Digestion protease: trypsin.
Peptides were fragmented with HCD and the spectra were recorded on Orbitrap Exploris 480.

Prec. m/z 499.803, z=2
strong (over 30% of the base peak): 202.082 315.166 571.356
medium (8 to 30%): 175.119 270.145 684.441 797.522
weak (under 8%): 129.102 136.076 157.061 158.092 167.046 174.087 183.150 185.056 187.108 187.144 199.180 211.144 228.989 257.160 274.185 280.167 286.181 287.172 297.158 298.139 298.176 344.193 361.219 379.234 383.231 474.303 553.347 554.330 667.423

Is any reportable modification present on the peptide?
No modification to report.

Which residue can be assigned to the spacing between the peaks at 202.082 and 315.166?
A difference of 113.084 is observed; it matches leucine or isoleucine (L/I), residue mass 113.084.

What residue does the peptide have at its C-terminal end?
Arginine (R).

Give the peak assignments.
y1 +R	175.119
y2 +V	274.185
y3 +S	361.219
y4 +I	474.303
y5 +P	571.356
y5^2+	286.181
y6 +L	684.441
y7 +L	797.522
b2 +SN	202.082
b3 +L	315.166
y1-17	158.092
y2-17	257.160
y3-17	344.193
y5-18	553.347
y5-17	554.330
b2-17	185.056
b3-18	297.158
b3-17	298.139
a2	174.087
a3	287.172
int(LP-28)	183.150
int(SV)	187.108
int(LP)	211.144
int(PIS-18)	280.167
int(PIS)	298.176

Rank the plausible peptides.
  SNLLPISVR (prob. 99%)